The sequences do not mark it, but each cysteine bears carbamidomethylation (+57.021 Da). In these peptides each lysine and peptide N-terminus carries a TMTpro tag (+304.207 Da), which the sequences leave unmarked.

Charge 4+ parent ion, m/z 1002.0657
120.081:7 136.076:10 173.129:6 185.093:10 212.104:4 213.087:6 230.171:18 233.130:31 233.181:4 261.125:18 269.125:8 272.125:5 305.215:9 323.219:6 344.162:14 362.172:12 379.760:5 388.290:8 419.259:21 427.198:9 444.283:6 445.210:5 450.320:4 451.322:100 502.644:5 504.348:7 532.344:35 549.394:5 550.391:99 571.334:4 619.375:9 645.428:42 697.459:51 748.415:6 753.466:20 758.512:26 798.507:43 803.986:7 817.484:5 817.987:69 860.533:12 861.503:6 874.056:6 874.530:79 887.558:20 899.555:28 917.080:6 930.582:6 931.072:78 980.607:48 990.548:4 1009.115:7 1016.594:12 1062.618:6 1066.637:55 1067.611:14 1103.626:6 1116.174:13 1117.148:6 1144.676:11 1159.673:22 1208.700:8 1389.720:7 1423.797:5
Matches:
- NIILEEGKEILVGDVGQTVDDPYTTFVK, probability 0.99
Precursor error: +3.9 ppm; Bond coverage: 24 of 27; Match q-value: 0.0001; Source protein: Cofilin-1 (Cfl1, P18760); Position in protein: 46-73; Neutral mass: 4004.234 Da; Residues the ladder does not order: G7-K8, T18-V19
Peak assignments:
  120.08 Imm-F
  136.08 Imm-Y
  185.09 internal DP-CO
  213.09 internal DP
  233.13 internal PY-CO
  261.13 internal PY
  272.13 internal VGD
  305.22 cleaved tag
  344.16 internal PYT-H2O
  362.17 internal PYT
  419.26 b1
  451.32 y1
  504.35 a2
  532.34 b2
  550.39 y2
  571.33 y7-H2O++
  619.38 internal EGK
  645.43 b3
  697.46 y3
  748.42 internal EEGK
  753.47 b8++
  758.51 b4
  798.51 y4
  817.99 b9++
  874.53 b10++
  887.56 b5
  899.56 y5
  931.07 b11++
  980.61 b12++
  1009.12 b13++
  1016.59 b6
  1062.62 y6
  1066.64 b14++
  1116.17 b15++
  1144.68 b16++
  1159.67 y7
  1208.70 b17++
  1389.72 y9
  1423.80 b21++

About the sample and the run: Sample source (organism): Mus musculus. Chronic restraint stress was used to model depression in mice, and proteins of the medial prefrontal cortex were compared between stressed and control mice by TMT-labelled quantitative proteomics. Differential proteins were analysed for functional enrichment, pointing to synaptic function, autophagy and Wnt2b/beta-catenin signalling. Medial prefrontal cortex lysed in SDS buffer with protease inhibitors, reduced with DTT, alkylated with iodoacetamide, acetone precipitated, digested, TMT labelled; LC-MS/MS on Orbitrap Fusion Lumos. Experimental condition: material: medial prefrontal cortex. Digest: trypsin. MS used: Orbitrap Fusion Lumos.